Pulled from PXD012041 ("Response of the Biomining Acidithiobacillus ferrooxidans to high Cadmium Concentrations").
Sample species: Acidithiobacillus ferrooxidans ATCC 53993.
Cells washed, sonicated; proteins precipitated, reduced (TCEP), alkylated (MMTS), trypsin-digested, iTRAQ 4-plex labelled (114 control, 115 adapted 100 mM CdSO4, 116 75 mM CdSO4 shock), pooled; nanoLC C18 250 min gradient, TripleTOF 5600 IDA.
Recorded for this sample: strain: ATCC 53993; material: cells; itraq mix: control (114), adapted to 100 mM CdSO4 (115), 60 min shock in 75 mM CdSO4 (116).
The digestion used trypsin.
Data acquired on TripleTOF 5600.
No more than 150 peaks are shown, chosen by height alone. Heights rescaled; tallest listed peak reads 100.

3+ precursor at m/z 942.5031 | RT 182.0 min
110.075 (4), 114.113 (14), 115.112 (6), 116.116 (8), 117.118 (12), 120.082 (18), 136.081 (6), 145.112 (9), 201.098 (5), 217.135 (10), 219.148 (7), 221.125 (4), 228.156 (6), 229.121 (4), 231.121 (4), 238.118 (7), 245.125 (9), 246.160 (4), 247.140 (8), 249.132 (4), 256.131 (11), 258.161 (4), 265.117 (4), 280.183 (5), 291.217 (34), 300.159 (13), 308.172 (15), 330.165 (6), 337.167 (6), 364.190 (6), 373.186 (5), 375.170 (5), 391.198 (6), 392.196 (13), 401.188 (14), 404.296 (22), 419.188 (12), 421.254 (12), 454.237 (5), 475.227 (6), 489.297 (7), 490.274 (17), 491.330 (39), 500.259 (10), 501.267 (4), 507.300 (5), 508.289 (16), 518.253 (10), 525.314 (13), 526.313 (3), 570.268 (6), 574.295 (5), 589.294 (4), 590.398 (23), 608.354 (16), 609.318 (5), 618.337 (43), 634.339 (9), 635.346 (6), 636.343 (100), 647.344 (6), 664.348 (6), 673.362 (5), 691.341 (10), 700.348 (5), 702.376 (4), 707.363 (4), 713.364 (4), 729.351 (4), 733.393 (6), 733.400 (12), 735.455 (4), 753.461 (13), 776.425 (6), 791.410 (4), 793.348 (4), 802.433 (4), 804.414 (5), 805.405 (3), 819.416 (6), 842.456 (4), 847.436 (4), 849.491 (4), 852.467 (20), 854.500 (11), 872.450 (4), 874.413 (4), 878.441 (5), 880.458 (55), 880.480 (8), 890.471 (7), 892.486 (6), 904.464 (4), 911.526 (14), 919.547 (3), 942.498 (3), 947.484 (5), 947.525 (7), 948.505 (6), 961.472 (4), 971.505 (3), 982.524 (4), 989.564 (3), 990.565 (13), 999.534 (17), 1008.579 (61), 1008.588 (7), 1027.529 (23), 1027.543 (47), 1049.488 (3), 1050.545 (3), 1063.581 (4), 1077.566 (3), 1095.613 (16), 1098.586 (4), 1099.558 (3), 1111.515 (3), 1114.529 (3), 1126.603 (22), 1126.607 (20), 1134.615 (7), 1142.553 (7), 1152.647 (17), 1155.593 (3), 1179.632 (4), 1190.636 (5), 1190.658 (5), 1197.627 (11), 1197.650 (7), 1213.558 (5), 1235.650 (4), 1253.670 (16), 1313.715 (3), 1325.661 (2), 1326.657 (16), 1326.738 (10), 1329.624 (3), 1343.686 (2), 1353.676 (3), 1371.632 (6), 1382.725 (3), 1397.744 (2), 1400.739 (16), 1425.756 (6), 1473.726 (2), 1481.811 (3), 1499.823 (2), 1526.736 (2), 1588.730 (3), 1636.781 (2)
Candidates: {"(+144.10)-YLSQPFFVAEVFTGSPGTYVSLK(+144.10)": "99%"}
Formula: C130[13C]6H201N27[15N]2O36
Error: -2.0 ppm
Matched intensity: 55%
Bonds covered: 22 of 22
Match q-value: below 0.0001
Source protein: ATP synthase subunit beta (atpD, A0A2W1K1F3)
Protein positions: 406-428
Taxon: Acidithiobacillus ferrooxidans
Neutral mass: 2824.487 Da
Residues the ladder does not order: none
Fragment annotation: 114.11 = reporter; 115.11 = reporter; 116.12 = reporter; 117.12 = reporter; 120.08 = F immonium; 265.12 = int TY; 280.18 = a1+; 291.22 = y1+; 308.17 = b1+; 373.19 = int QPF; 392.20 = int PFF; 404.30 = y2+; 421.25 = b2+; 490.27 = b3-H2O+; 491.33 = y3+; 508.29 = b3+; 590.40 = y4+; 608.35 = a4+; 618.34 = b4-H2O+; 636.34 = b4+; 691.34 = int PFFVAE; 733.40 = b5+; 735.46 = y5-H2O+; 753.46 = y5+; 852.47 = a6+; 854.50 = y6+; 880.46 = b6+; 911.53 = y7+; 942.50 = precursor+++; 990.57 = y8-H2O+; 999.53 = a7+; 1008.59 = y8+; 1027.54 = b7+; 1095.61 = y9+; 1126.61 = b8+; 1134.62 = y10-H2O+; 1152.65 = y10+; 1179.63 = b9-H2O+; 1197.65 = b9+; 1235.65 = y11-H2O+; 1253.67 = y11+; 1326.66 = b10+; 1382.73 = y12-H2O+; 1400.74 = y12+; 1425.76 = b11+; 1481.81 = y13-H2O+; 1499.82 = y13+